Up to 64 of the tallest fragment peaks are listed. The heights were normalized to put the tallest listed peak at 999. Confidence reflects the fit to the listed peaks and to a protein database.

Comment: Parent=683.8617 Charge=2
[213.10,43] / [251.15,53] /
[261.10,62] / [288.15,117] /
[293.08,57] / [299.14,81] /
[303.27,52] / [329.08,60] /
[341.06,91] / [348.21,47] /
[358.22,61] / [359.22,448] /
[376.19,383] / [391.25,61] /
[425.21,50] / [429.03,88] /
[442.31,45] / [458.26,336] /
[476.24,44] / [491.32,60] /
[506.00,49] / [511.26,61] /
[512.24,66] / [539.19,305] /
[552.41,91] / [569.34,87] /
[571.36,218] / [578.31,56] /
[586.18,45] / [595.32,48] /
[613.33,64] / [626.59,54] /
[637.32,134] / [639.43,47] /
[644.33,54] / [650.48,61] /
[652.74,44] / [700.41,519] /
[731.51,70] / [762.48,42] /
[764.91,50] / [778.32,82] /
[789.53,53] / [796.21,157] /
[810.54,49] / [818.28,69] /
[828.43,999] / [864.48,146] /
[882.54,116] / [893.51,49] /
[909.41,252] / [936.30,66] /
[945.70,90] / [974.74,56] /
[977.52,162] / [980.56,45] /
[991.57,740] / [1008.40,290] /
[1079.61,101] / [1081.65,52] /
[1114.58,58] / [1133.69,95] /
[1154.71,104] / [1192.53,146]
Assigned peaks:
b2 213.10
y2 288.15
a3 348.21
b3-H2O 358.22
y3 359.22
b3 376.19
y4 458.26
a4 511.26
b4 539.19
y5 571.36
y6 700.41
b6-H2O 778.32
b6 796.21
y7-H2O 810.54
y7 828.43
b7 909.41
y8 991.57
b8 1008.40
b9 1079.61
y9 1154.71
b10 1192.53
First choice: DPYYQELVALR, 99%
Chemical formula: C63H95N15O19
Mass error: +11.7 ppm
Share of listed intensity explained: 65%
Backbone bonds with an ion: 9 of 10
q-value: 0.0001
Observed mass: 1365.709 Da
Order taken from the database: D1-P2

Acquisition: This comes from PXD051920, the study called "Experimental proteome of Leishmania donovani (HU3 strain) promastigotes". Sample from Leishmania donovani. Proteins were cut into peptides with trypsin. MS instrument: LTQ Orbitrap Velos. Fragments were measured at unit resolution, so match them within 0.5 m/z.